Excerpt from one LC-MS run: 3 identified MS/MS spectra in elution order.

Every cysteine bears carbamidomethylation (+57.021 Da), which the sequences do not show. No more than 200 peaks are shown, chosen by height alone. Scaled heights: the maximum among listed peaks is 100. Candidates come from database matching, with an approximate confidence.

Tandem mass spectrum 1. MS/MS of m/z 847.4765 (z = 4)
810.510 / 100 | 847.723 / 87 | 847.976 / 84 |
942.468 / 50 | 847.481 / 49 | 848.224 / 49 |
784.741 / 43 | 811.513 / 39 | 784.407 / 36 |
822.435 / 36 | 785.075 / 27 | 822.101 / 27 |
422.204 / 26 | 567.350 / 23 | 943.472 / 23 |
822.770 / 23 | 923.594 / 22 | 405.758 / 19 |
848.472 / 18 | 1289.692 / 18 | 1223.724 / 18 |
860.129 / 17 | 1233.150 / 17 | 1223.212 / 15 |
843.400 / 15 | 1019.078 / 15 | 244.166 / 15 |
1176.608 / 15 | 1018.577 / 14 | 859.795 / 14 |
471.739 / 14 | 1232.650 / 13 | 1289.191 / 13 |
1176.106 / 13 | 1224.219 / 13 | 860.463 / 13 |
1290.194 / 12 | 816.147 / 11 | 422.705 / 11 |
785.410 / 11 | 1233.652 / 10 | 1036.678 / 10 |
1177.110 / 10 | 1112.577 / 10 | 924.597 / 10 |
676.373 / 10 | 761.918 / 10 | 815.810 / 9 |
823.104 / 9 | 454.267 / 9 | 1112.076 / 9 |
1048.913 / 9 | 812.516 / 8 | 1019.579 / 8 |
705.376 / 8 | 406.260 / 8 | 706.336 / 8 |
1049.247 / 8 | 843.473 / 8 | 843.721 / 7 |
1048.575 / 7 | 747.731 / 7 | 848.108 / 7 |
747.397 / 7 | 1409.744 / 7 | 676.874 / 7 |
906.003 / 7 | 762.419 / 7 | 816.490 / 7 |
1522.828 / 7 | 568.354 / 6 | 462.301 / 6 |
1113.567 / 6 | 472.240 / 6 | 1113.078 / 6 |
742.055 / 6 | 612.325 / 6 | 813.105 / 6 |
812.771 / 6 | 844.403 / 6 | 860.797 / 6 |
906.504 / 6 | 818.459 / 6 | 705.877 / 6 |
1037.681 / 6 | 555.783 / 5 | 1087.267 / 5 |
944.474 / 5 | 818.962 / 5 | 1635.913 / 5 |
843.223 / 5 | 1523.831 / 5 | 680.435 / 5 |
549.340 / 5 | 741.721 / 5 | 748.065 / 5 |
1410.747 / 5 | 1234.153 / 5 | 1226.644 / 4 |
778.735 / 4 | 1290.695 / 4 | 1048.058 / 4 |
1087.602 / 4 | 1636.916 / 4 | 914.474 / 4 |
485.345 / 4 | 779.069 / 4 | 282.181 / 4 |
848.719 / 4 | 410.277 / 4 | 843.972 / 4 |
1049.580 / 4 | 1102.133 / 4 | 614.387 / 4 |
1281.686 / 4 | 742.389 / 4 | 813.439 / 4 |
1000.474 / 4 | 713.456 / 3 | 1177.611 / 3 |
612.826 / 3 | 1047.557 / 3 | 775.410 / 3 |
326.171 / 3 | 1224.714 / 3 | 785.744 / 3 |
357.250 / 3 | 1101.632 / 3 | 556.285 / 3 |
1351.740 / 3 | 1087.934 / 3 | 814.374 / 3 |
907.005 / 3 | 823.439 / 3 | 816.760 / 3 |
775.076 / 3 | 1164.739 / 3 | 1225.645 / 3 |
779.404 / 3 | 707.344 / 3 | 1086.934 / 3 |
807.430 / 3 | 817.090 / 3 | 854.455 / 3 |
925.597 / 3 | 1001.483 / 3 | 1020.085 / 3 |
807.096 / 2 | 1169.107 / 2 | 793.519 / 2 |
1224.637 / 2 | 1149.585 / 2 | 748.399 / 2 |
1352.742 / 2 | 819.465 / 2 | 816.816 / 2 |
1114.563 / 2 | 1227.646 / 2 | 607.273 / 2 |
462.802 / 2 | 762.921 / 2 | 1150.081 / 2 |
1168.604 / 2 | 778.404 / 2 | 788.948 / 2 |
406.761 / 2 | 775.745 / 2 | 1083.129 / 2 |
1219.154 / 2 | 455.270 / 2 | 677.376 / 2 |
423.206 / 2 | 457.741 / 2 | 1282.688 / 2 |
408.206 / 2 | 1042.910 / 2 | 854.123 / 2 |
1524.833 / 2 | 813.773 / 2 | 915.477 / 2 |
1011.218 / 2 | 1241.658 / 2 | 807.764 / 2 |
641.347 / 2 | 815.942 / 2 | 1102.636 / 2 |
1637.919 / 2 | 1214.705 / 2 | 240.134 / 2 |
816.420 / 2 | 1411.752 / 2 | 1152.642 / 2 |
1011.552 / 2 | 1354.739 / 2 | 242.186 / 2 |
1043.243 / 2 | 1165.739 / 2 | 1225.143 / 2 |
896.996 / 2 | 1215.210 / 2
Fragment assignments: y2 = 244.166 | y3 = 357.250 | y4 = 485.345 | y5 = 614.387 | y6 = 713.456 | y7 = 810.510 | y7++ = 405.758 | y8 = 923.594 | y8++ = 462.301 | y9 = 1036.678 | y10 = 1164.739 | y16++ = 906.003 | y18++ = 1018.577 | y22++ = 1223.212 | y22+++ = 815.810 | y29+++ = 1086.934 | b5 = 607.273 | b6 = 706.336 | b7 = 843.400 | b7++ = 422.204 | b8 = 942.468 | b8++ = 471.739 | b10++ = 555.783 | b11++ = 612.325 | b12 = 1351.740 | b12++ = 676.373 | b14++ = 788.948 | b19++ = 1047.557 | b20++ = 1112.076 | b20+++ = 741.721 | b21++ = 1176.106 | b21+++ = 784.407 | b22++ = 1232.650 | b22+++ = 822.101 | b23++ = 1289.191 | b23+++ = 859.795 | b28+++ = 1048.575 | y16-H2O++ = 896.996 | y22-NH3++ = 1214.705 | a8 = 914.474 | p-NH3++++ = 843.223 | int(LK) = 242.186 | int(PAL) = 282.181 | int(PVE) = 326.171 | int(PALK) = 410.277 | int(PVEK) = 454.267 | int(PVEKL) = 567.350 | y7++ M+1 = 406.260 | y7++ M+2 = 406.761 | b7++ M+1 = 422.705 | b7++ M+2 = 423.206 | int(PVEK) M+1 = 455.270 | y8++ M+1 = 462.802 | b8++ M+1 = 472.240 | b10++ M+1 = 556.285 | int(PVEKL) M+1 = 568.354 | b11++ M+1 = 612.826 | b12++ M+1 = 676.874 | b12++ M+2 = 677.376 | b6 M+1 = 707.344 | b20+++ M+1 = 742.055 | b20+++ M+2 = 742.389 | b21+++ M+1 = 784.741 | b21+++ M+2 = 785.075 | b21+++ M+3 = 785.410 | y7 M+1 = 811.513 | y7 M+2 = 812.516 | y22+++ M+1 = 816.147 | b22+++ M+1 = 822.435 | b22+++ M+2 = 822.770 | b22+++ M+3 = 823.104 | p-NH3++++ M+1 = 843.473 | p-NH3++++ M+2 = 843.721 | p-NH3++++ M+3 = 843.972 | b23+++ M+1 = 860.129 | b23+++ M+2 = 860.463 | b23+++ M+3 = 860.797 | y16++ M+1 = 906.504 | y16++ M+2 = 907.005 | a8 M+1 = 915.477 | y8 M+1 = 924.597 | y8 M+2 = 925.597 | b8 M+1 = 943.472 | b8 M+2 = 944.474 | y18++ M+1 = 1019.078 | y18++ M+2 = 1019.579 | y18++ M+3 = 1020.085 | y9 M+1 = 1037.681 | b19++ M+1 = 1048.058 | b28+++ M+1 = 1048.913 | b28+++ M+2 = 1049.247 | b28+++ M+3 = 1049.580 | y29+++ M+1 = 1087.267 | y29+++ M+2 = 1087.602 | y29+++ M+3 = 1087.934 | b20++ M+1 = 1112.577 | b20++ M+2 = 1113.078 | y10 M+1 = 1165.739 | b21++ M+1 = 1176.608 | b21++ M+2 = 1177.110 | b21++ M+3 = 1177.611 | y22-NH3++ M+1 = 1215.210 | y22++ M+1 = 1223.724 | y22++ M+2 = 1224.219 | y22++ M+3 = 1224.714 | b22++ M+1 = 1233.150 | b22++ M+2 = 1233.652 | b22++ M+3 = 1234.153 | b23++ M+1 = 1289.692 | b23++ M+2 = 1290.194 | b23++ M+3 = 1290.695 | b12 M+1 = 1352.742
Top hit: KGYEEVHVPALKPKPFGSEEQLLPVEKLPK (firm)
Mods: none
Theoretical neutral mass: 3385.8650 Da
Bonds covered: 19 of 29
Residues the ladder does not order: G2-E5, P9-A10, P13-K14, P15-E19, P29-K30

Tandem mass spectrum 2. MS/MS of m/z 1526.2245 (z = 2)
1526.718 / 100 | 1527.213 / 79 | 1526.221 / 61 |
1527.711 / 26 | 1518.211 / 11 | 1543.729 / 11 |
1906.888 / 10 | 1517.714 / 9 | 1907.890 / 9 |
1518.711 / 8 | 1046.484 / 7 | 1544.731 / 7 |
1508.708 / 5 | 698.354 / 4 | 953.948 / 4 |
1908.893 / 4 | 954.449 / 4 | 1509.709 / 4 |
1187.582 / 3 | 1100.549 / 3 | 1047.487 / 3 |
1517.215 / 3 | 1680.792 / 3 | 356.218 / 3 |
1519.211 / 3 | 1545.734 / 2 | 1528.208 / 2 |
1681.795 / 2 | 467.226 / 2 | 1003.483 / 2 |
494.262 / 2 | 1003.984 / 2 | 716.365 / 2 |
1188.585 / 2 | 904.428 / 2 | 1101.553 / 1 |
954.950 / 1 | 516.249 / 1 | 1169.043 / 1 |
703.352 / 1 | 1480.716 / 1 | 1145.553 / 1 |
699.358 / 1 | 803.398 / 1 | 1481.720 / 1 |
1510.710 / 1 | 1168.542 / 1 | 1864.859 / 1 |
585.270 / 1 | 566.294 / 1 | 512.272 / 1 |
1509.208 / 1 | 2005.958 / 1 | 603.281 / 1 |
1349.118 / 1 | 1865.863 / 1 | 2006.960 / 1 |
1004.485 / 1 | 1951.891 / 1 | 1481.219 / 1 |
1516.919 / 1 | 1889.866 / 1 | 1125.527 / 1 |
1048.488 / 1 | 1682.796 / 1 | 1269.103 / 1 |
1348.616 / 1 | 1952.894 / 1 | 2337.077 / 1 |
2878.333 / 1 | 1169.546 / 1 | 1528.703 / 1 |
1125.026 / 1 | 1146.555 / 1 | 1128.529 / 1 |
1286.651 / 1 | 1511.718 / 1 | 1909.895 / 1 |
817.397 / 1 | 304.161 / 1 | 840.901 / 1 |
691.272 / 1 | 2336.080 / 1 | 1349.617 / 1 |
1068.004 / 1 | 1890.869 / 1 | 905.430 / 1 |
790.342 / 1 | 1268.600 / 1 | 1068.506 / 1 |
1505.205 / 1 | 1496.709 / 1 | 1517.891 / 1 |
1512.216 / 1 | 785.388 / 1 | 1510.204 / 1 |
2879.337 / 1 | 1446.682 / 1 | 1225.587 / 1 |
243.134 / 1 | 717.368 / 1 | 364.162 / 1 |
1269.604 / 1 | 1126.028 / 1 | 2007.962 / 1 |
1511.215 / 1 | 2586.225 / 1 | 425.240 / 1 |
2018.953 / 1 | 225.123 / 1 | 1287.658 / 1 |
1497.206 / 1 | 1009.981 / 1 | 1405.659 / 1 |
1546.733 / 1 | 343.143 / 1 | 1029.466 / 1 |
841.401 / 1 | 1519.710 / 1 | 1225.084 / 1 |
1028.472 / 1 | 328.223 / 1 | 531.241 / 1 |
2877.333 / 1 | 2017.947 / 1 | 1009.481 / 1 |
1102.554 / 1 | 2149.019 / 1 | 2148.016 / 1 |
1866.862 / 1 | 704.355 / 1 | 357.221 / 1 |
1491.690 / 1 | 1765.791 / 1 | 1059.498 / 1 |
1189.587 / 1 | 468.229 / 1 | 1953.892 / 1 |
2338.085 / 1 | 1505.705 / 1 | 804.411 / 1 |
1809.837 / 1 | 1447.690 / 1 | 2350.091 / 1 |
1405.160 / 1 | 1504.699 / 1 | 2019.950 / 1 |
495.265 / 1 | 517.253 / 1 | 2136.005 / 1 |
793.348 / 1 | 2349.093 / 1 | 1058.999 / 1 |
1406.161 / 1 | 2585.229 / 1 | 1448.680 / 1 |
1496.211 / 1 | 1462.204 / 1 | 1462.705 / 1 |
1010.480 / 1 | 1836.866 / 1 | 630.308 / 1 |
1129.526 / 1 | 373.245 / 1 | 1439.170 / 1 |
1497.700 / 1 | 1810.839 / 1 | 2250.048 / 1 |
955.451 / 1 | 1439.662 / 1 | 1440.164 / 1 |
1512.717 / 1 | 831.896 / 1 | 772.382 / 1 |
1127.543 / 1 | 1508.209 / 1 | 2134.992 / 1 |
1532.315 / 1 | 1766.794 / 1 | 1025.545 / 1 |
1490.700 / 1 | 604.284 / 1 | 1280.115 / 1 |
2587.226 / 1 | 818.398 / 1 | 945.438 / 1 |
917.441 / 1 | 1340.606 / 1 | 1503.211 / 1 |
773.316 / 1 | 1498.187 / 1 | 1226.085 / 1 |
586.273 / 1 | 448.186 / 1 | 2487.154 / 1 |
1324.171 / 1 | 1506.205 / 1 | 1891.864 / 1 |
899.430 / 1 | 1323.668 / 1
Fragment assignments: y2 = 304.161 | y3 = 467.226 | y4 = 566.294 | y5 = 703.352 | y6 = 817.397 | y7 = 904.428 | y9 = 1100.549 | y10 = 1187.582 | y11 = 1286.651 | y12 = 1446.682 | y13 = 1543.729 | y14 = 1680.792 | y14++ = 840.901 | y15 = 1809.837 | y16 = 1906.888 | y16++ = 953.948 | y17 = 2005.958 | y18 = 2134.992 | y18++ = 1068.004 | y19++ = 1125.026 | y20 = 2336.080 | y20++ = 1168.542 | y21++ = 1225.084 | y22++ = 1268.600 | y23++ = 1348.616 | y24++ = 1405.160 | b2 = 243.134 | b3 = 356.218 | b4 = 516.249 | b5 = 603.281 | b6 = 716.365 | b7 = 803.398 | b8 = 917.441 | b9 = 1046.484 | b10 = 1145.553 | b13 = 1508.708 | b15 = 1765.791 | b16 = 1864.859 | b17 = 1951.891 | b19 = 2148.016 | b21 = 2349.093 | b23 = 2585.229 | b25 = 2877.333 | b25++ = 1439.170 | y14-H2O++ = 831.896 | y16-NH3 = 1889.866 | y16-NH3++ = 945.438 | y18-H2O++ = 1058.999 | b2-H2O = 225.123 | b5-H2O = 585.270 | b6-H2O = 698.354 | b7-H2O = 785.388 | b8-H2O = 899.430 | b9-H2O = 1028.472 | b9-NH3 = 1029.466 | b10-H2O = 1127.543 | b10-NH3 = 1128.529 | b13-H2O = 1490.700 | b13-NH3 = 1491.690 | a3 = 328.223 | a13 = 1480.716 | a16 = 1836.866 | p-H2O++ = 1517.215 | p-NH3++ = 1517.714 | p++ = 1526.221 | int(PEH) = 364.162 | int(CSIS) = 448.186 | b3 M+1 = 357.221 | y3 M+1 = 468.229 | b4 M+1 = 517.253 | b5-H2O M+1 = 586.273 | b5 M+1 = 604.284 | b6-H2O M+1 = 699.358 | y5 M+1 = 704.355 | b6 M+1 = 717.368 | y6 M+1 = 818.398 | y14++ M+1 = 841.401 | y7 M+1 = 905.430 | y16++ M+1 = 954.449 | y16++ M+2 = 954.950 | y16++ M+3 = 955.451 | b9 M+1 = 1047.487 | b9 M+2 = 1048.488 | y18-H2O++ M+1 = 1059.498 | y18++ M+1 = 1068.506 | y9 M+1 = 1101.553 | y9 M+2 = 1102.554 | y19++ M+1 = 1125.527 | y19++ M+2 = 1126.028 | b10-NH3 M+1 = 1129.526 | b10 M+1 = 1146.555 | y20++ M+1 = 1169.043 | y20++ M+2 = 1169.546 | y10 M+1 = 1188.585 | y10 M+2 = 1189.587 | y21++ M+1 = 1225.587 | y21++ M+2 = 1226.085 | y22++ M+1 = 1269.103 | y22++ M+2 = 1269.604 | y11 M+1 = 1287.658 | y23++ M+1 = 1349.118 | y23++ M+2 = 1349.617 | y24++ M+1 = 1405.659 | y24++ M+2 = 1406.161 | b25++ M+1 = 1439.662 | b25++ M+2 = 1440.164 | y12 M+1 = 1447.690 | a13 M+1 = 1481.720 | b13 M+1 = 1509.709 | b13 M+2 = 1510.710 | b13 M+3 = 1511.718 | p-NH3++ M+1 = 1518.211 | p-NH3++ M+2 = 1518.711 | p-NH3++ M+3 = 1519.211 | p++ M+1 = 1526.718 | p++ M+2 = 1527.213 | p++ M+3 = 1527.711 | y13 M+1 = 1544.731 | y13 M+2 = 1545.734 | y13 M+3 = 1546.733 | y14 M+1 = 1681.795 | y14 M+2 = 1682.796 | b15 M+1 = 1766.794 | y15 M+1 = 1810.839 | b16 M+1 = 1865.863 | b16 M+2 = 1866.862 | y16-NH3 M+1 = 1890.869 | y16-NH3 M+2 = 1891.864 | y16 M+1 = 1907.890 | y16 M+2 = 1908.893 | y16 M+3 = 1909.895 | b17 M+1 = 1952.894 | b17 M+2 = 1953.892 | y17 M+1 = 2006.960 | y17 M+2 = 2007.962 | y18 M+1 = 2136.005 | b19 M+1 = 2149.019 | y20 M+1 = 2337.077 | y20 M+2 = 2338.085 | b21 M+1 = 2350.091 | b23 M+1 = 2586.225 | b23 M+2 = 2587.226 | b25 M+1 = 2878.333 | b25 M+2 = 2879.337
Top hit: [Acetyl]-SLICSISNEVPEHPCVSPVSNHVYER (firm)
Mods: acetylation on the N-terminus
Theoretical neutral mass: 3050.4226 Da
Bonds covered: 23 of 25
Residues the ladder does not order: S1-L2, P18-V19

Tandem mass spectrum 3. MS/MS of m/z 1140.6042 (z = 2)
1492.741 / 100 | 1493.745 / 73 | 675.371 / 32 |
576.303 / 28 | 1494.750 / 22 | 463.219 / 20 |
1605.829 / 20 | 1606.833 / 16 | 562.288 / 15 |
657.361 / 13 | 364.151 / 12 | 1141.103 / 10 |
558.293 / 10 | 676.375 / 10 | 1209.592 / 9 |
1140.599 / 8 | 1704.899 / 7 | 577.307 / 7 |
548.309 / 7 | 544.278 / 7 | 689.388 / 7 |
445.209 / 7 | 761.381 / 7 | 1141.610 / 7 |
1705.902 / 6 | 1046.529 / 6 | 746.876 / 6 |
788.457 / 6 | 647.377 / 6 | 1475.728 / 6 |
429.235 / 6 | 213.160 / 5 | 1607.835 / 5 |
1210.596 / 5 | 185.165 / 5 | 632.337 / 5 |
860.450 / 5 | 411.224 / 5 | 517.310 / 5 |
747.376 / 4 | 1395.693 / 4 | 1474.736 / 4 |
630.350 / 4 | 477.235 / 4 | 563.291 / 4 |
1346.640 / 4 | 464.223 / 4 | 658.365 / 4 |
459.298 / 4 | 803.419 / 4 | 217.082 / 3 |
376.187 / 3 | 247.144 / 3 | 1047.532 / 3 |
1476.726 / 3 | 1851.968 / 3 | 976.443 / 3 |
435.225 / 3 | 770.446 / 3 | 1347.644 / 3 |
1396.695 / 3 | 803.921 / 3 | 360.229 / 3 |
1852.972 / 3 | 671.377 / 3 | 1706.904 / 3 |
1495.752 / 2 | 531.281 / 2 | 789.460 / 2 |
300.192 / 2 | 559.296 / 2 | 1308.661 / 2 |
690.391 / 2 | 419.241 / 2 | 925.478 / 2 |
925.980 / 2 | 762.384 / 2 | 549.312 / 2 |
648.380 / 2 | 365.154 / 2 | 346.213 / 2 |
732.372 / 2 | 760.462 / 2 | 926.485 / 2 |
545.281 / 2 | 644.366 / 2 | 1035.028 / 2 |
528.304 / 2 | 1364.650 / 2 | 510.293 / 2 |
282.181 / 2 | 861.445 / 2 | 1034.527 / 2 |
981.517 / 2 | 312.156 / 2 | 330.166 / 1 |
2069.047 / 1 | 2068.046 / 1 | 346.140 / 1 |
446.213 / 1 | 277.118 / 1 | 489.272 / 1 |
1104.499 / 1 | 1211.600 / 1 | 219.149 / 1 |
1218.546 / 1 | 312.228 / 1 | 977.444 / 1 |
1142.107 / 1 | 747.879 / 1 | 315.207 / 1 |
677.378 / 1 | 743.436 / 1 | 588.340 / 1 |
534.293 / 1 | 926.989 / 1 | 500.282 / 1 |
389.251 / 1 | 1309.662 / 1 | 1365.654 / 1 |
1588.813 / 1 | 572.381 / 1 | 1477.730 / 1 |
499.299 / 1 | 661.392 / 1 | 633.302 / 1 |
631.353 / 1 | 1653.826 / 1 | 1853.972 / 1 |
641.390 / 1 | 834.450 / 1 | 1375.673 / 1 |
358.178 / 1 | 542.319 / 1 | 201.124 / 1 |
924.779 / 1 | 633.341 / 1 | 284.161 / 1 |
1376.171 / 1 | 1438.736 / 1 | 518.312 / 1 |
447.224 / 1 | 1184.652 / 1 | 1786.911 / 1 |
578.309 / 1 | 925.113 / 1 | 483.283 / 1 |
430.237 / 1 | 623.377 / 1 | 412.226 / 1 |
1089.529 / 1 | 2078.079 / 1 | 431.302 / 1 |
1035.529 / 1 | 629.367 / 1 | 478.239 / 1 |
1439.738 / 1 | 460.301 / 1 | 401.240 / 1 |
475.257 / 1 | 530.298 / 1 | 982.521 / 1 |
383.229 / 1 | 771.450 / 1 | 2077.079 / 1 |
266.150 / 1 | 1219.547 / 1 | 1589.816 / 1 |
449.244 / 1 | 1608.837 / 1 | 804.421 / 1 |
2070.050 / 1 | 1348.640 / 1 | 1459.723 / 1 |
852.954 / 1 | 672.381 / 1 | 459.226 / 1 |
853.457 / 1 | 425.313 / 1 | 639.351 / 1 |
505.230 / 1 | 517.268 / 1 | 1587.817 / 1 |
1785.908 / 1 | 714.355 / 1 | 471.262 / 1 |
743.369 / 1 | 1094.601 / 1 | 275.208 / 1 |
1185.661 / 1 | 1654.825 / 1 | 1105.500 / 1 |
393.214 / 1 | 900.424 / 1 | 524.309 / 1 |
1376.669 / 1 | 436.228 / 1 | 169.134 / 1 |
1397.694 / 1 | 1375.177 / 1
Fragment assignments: y2 = 275.208 | y3 = 389.251 | y4 = 517.310 | y5 = 632.337 | y6 = 761.381 | y7 = 860.450 | y8 = 1046.529 | y9 = 1209.592 | y10 = 1308.661 | y11 = 1395.693 | y12 = 1492.741 | y12++ = 746.876 | y13 = 1605.829 | y13++ = 803.419 | y14 = 1704.899 | y14++ = 852.954 | y15 = 1851.968 | y17 = 2068.046 | y17++ = 1034.527 | b2 = 213.160 | b3 = 300.192 | b4 = 429.235 | b5 = 576.303 | b6 = 675.371 | b7 = 788.457 | y4-H2O = 499.299 | y4-NH3 = 500.282 | y6-H2O = 743.369 | y12-H2O = 1474.736 | y12-NH3 = 1475.728 | y13-H2O = 1587.817 | y13-NH3 = 1588.813 | b3-H2O = 282.181 | b4-H2O = 411.224 | b5-H2O = 558.293 | b6-H2O = 657.361 | b7-H2O = 770.446 | a2 = 185.165 | a4 = 401.240 | a5 = 548.309 | a6 = 647.377 | a7 = 760.462 | p++ = 1140.599 | int(IS) = 201.124 | int(SE) = 217.082 | int(FV-CO) = 219.149 | int(FV) = 247.144 | int(PSV-H2O) = 266.150 | int(EF) = 277.118 | int(PSV) = 284.161 | int(ISE-H2O) = 312.156 | int(ISE) = 330.166 | int(SEF-H2O) = 346.140 | int(EFV-H2O) = 358.178 | int(FVI) = 360.229 | int(SEF) = 364.151 | int(EFV) = 376.187 | int(PSVY) = 447.224 | int(SEFV) = 463.219 | int(ISEF) = 477.235 | int(EFVI) = 489.272 | int(PSVYW) = 633.302 | int(PSVYWV) = 732.372 | int(SEF) M+1 = 365.154 | b4-H2O M+1 = 412.226 | b4 M+1 = 430.237 | int(SEFV) M+1 = 464.223 | int(ISEF) M+1 = 478.239 | y4 M+1 = 518.312 | a5 M+1 = 549.312 | b5-H2O M+1 = 559.296 | b5 M+1 = 577.307 | b5 M+2 = 578.309 | y5 M+1 = 633.341 | a6 M+1 = 648.380 | b6-H2O M+1 = 658.365 | b6 M+1 = 676.375 | b6 M+2 = 677.378 | y12++ M+1 = 747.376 | y12++ M+2 = 747.879 | y6 M+1 = 762.384 | b7-H2O M+1 = 771.450 | b7 M+1 = 789.460 | y13++ M+1 = 803.921 | y13++ M+2 = 804.421 | y14++ M+1 = 853.457 | y17++ M+1 = 1035.028 | y17++ M+2 = 1035.529 | y8 M+1 = 1047.532 | p++ M+1 = 1141.103 | p++ M+2 = 1141.610 | p++ M+3 = 1142.107 | y9 M+1 = 1210.596 | y9 M+2 = 1211.600 | y10 M+1 = 1309.662 | y11 M+1 = 1396.695 | y11 M+2 = 1397.694 | y12-NH3 M+1 = 1476.726 | y12-NH3 M+2 = 1477.730 | y12 M+1 = 1493.745 | y12 M+2 = 1494.750 | y12 M+3 = 1495.752 | y13-NH3 M+1 = 1589.816 | y13 M+1 = 1606.833 | y13 M+2 = 1607.835 | y13 M+3 = 1608.837 | y14 M+1 = 1705.902 | y14 M+2 = 1706.904 | y15 M+1 = 1852.972 | y15 M+2 = 1853.972 | y17 M+1 = 2069.047 | y17 M+2 = 2070.050
Top hit: VISEFVIPSVYWVEDQNKK (firm)
Mods: none
Theoretical neutral mass: 2279.1838 Da
Bonds covered: 16 of 18
Residues the ladder does not order: V1-I2

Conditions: Sample: Homo sapiens. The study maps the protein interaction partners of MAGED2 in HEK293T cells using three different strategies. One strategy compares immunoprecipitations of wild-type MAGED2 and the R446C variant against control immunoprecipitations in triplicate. Recorded for this sample: strain: HEK293T; material: cells; treatment: control immunoprecipitation. Enzymatic digestion was performed using trypsin. The experiment used HCD for fragmentation.